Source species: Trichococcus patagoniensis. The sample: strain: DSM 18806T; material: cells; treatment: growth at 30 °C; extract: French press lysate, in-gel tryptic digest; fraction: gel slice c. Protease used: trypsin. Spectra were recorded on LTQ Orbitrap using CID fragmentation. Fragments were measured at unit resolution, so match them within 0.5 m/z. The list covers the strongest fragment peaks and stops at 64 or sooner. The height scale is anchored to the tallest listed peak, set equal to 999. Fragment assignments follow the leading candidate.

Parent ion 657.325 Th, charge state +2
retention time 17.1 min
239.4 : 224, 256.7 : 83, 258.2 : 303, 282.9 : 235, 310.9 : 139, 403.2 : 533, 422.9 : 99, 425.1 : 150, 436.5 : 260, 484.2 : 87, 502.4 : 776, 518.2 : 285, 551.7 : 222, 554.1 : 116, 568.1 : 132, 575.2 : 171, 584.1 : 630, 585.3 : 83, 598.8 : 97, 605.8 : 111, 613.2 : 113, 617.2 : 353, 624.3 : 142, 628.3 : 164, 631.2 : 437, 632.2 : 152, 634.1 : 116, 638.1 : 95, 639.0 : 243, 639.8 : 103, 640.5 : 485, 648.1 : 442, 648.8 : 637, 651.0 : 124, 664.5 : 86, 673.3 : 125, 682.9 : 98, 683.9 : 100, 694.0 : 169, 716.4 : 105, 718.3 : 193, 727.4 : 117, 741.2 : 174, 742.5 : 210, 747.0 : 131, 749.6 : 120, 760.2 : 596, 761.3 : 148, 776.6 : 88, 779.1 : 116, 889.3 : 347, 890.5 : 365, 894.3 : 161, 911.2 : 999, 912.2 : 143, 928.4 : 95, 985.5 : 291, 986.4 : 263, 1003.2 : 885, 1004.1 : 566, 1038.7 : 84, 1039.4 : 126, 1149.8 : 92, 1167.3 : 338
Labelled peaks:
y(3) +KQK: 403.2
y(4) +D: 518.2
y(5) +L: 631.2
y(6) +E: 760.2
y(7) +E: 889.3
y(8) +N: 1003.2
y(8)++: 502.4
b(2) +FY: 310.9
b(3) +N: 425.1
b(4) +E: 554.1
b(7) +ELD: 911.2
b(8) +K: 1039.4
b(9) +Q: 1167.3
y(5)-H2O: 613.2
b(6)-NH3: 779.1
a(2): 282.9
y(9)++ or b(9)++: 584.1
precursor-H2O++: 648.1
y(5) 13C: 632.2
y(6) 13C: 761.3
b(7) 13C: 912.2
y(8) 13C: 1004.1
Candidate peptides:
* FYNEELDKQK, 0.99
Elemental formula: C59H88N14O20
Calculated monoisotopic mass: 1312.6299 Da
Intensity explained: 53%
Bond coverage: 8 of 9
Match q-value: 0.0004
Measured neutral mass: 1312.635 Da
Residues the ladder does not order: F1-Y2